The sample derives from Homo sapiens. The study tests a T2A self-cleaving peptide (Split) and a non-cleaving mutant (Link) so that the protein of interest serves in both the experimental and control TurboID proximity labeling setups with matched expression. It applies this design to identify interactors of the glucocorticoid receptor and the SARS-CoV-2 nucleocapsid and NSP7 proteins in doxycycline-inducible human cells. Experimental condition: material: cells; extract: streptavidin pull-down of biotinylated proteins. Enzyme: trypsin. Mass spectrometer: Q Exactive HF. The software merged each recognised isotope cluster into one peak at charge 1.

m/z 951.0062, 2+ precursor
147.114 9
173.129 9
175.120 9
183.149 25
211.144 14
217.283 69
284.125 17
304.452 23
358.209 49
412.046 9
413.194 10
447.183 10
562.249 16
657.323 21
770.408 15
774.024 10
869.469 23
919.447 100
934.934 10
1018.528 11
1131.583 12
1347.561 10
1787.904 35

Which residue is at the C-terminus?
K = lysine.

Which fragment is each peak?
147.114 y1 +K, 358.209 y3 +PN, 919.447 y8, 1018.528 y9 +V, 1131.583 y10 +L, 1787.904 y16, 211.144 b2 +LP, 657.323 b6, 770.408 b7 +I, 183.149 a2, 284.125 int. PGE, 447.183 int. PGEY, 562.249 int. PSTFE

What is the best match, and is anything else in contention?
LPPGEYILVPSTFEPNK, probability 0.99

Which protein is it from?
Calpain-2 catalytic subunit (CAPN2, P17655), residues 477 to 493.